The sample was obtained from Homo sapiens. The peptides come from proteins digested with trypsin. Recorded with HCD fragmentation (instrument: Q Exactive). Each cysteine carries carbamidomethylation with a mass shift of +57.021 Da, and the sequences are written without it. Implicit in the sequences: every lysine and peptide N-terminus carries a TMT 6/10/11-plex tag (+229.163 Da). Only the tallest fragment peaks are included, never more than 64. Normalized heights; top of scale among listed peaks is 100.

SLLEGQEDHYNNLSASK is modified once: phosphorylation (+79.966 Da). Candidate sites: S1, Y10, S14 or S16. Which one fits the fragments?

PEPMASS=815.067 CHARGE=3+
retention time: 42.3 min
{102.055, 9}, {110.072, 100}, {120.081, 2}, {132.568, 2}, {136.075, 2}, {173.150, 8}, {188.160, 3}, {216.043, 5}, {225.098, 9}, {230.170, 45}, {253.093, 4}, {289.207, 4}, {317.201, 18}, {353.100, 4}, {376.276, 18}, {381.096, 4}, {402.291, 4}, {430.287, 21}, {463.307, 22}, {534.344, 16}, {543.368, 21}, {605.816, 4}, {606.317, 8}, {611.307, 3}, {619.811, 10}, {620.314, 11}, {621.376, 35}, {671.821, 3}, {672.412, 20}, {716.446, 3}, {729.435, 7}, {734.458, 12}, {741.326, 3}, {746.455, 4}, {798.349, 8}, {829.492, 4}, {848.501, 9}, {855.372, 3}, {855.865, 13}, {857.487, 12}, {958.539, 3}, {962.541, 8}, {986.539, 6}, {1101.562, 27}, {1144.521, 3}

Y10 bears the modification, and the peptide is SLLEGQEDHY[Phospho]NNLSASK. y4 at 621.376, y5 at 734.458 and y6 at 848.501 will fit Y10 but will not fit S14. Y10 fits y2 at 463.307, y3 at 534.344 and y4 at 621.376; the alternative, S16, fails to. A fit to b2 at 430.287, b3 at 543.368 and b8 at 1101.562 is obtained with Y10 and not with S1.

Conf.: very strong, 99%
Ions assigned:
mz,ion
376.28,y1
463.31,y2
534.34,y3
621.38,y4
734.46,y5
848.50,y6
962.54,y7
671.82,y9²⁺
317.20,b1
430.29,b2
543.37,b3
672.41,b4
729.44,b5
857.49,b6
986.54,b7
1101.56,b8
619.81,b9²⁺
741.33,b10²⁺
798.35,b11²⁺
855.37,b12²⁺
716.45,y5-H2O
289.21,a1
402.29,a2
829.49,a6
958.54,a7
225.10,internal DH-CO
253.09,internal DH
353.10,internal HY[Phospho]-CO
381.10,internal HY[Phospho]
102.06,E immonium
110.07,H immonium
136.08,Y immonium
216.04,Y(ph) immonium
230.17,whole tag
620.31,b9²⁺+i